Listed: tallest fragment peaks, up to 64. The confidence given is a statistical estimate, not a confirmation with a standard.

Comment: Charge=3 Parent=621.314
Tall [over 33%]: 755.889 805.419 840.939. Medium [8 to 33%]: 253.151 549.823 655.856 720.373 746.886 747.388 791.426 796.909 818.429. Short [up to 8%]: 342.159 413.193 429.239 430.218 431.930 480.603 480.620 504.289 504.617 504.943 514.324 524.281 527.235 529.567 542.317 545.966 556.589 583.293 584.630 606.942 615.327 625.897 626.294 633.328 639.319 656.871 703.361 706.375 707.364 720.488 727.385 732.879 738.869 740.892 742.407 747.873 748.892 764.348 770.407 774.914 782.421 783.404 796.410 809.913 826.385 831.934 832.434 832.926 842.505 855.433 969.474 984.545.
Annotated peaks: 764.35: y7, 542.32: b5, 984.55: b9, 549.82: b10++ +N, 655.86: b12++ +PD, 720.37: b13++ +E, 755.89: b14++ +A, 805.42: b15++ +V, 840.94: b16++ +A, 524.28: b5-H2O, 639.32: b6-NH3, 746.89: b14-H2O++, 747.39: b14-NH3++, 796.41: b15-H2O++, 796.91: b15-NH3++, 831.93: b16-H2O++, 832.43: b16-NH3++, 615.33: precursor-H2O+++, 832.93: b16-NH3++ isotope
Proposed peptide: NGKELNKSINPDEAVAY (confidence 0.90)
PTMs: none | Chemical formula: C80H128N22O29 | Intensity explained: 65% | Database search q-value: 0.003 | Observed mass: 1860.920 Da | Residues whose order the peaks leave open: N1-L5, N6-I9, P11-D12

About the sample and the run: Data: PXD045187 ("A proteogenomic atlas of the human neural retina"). The sample comes from Homo sapiens. The sample: material: neural retina; clinical group: healthy (no visual impairment). Proteins were proteolysed with chymotrypsin. The mass spectrometer was timsTOF Pro 2.